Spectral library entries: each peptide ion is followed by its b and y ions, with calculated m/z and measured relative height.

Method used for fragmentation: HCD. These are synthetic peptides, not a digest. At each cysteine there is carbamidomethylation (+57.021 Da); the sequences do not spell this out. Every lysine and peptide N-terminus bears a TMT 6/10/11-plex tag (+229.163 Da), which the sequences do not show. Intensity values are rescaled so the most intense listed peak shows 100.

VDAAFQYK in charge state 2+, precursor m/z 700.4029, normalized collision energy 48
m=329.24 h=32 b1
m=376.28 h=25 y1
m=444.27 h=100 b2
m=515.30 h=45 b3
m=539.34 h=14 y2
m=586.34 h=34 b4
m=667.40 h=4 y3
m=733.41 h=8 b5
m=814.47 h=2 y4
m=861.47 h=4 b6

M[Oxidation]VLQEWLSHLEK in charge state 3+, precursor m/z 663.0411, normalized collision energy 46
m=376.28 h=70 y1
m=377.21 h=24 b1
m=378.23 h=14 y4^2
m=421.75 h=4 y5^2
m=476.27 h=35 b2
m=478.29 h=2 y6^2
m=505.32 h=100 y2
m=571.33 h=1 y7^2
m=589.36 h=31 b3
m=618.40 h=98 y3
m=685.36 h=2 b9^2
m=717.42 h=21 b4
m=755.46 h=29 y4
m=842.49 h=30 y5
m=846.46 h=33 b5
m=955.58 h=6 y6
m=1032.54 h=5 b6
m=1141.66 h=3 y7
m=1270.70 h=1 y8

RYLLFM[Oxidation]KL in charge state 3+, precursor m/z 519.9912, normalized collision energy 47
m=132.10 h=17 y1
m=193.64 h=100 b1^2
m=275.17 h=55 b2^2
m=331.71 h=69 b3^2
m=386.27 h=59 b1
m=388.26 h=44 b4^2
m=461.79 h=33 b5^2
m=489.36 h=88 y2
m=505.32 h=23 y6^2
m=549.33 h=23 b2
m=636.40 h=5 y3
m=662.42 h=48 b3
m=775.50 h=44 b4
m=922.57 h=20 b5

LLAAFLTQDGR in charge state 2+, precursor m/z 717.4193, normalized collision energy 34
m=175.12 h=7 y1
m=232.14 h=100 y2
m=343.25 h=42 b1
m=347.17 h=4 y3
m=456.34 h=25 b2
m=475.23 h=2 y4
m=527.38 h=18 b3
m=576.27 h=3 y5
m=598.41 h=18 b4
m=689.36 h=3 y6
m=745.48 h=16 b5
m=836.43 h=5 y7
m=858.57 h=8 b6
m=907.46 h=6 y8
m=959.61 h=3 b7
m=978.50 h=10 y9
m=1091.58 h=12 y10
m=1202.70 h=10 b9
m=1259.72 h=1 b10

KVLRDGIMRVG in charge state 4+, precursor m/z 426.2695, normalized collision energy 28
m=175.11 h=7 y2
m=231.63 h=3 y4^2
m=294.22 h=10 b1^2
m=319.23 h=28 b4^3
m=331.21 h=10 y3
m=343.75 h=17 b2^2
m=357.57 h=72 b5^3
m=376.58 h=12 b6^3
m=400.29 h=22 b3^2
m=414.28 h=30 b7^3
m=457.96 h=27 b8^3
m=462.25 h=100 y4
m=558.32 h=13 y10^2
m=575.33 h=12 y5
m=632.35 h=32 y6
m=747.38 h=12 y7

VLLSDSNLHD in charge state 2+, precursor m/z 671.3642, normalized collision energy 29
m=271.10 h=100 y2
m=329.24 h=11 b1
m=384.19 h=8 y3
m=442.32 h=10 b2
m=555.41 h=14 b3
m=585.26 h=13 y5
m=604.85 h=44 b9^2
m=642.44 h=5 b4
m=757.47 h=30 b5
m=844.50 h=11 b6
m=958.54 h=55 b7
m=1013.49 h=5 y9
m=1071.62 h=70 b8

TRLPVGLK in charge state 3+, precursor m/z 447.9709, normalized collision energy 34
m=244.16 h=43 b2^2
m=245.18 h=2 y2^2
m=300.71 h=10 b3^2
m=331.22 h=2 b1
m=349.23 h=5 b4^2
m=371.75 h=11 y5^2
m=376.28 h=42 y1
m=398.77 h=10 b5^2
m=427.28 h=11 b6^2
m=428.30 h=3 y6^2
m=483.82 h=9 b7^2
m=487.32 h=5 b2
m=489.36 h=17 y2
m=506.35 h=2 y7^2
m=546.38 h=100 y3
m=600.40 h=2 b3
m=645.45 h=13 y4
m=742.50 h=17 y5
m=796.52 h=1 b5
m=853.55 h=2 b6
m=855.59 h=3 y6
m=966.63 h=2 b7

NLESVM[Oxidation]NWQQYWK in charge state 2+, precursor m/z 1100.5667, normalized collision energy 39
m=344.21 h=96 b1
m=376.28 h=100 y1
m=457.30 h=54 b2
m=562.36 h=82 y2
m=586.34 h=89 b3
m=673.37 h=80 b4
m=725.42 h=54 y3
m=772.44 h=50 b5
m=853.48 h=29 y4
m=919.48 h=11 b6
m=981.54 h=14 y5
m=1167.61 h=9 y6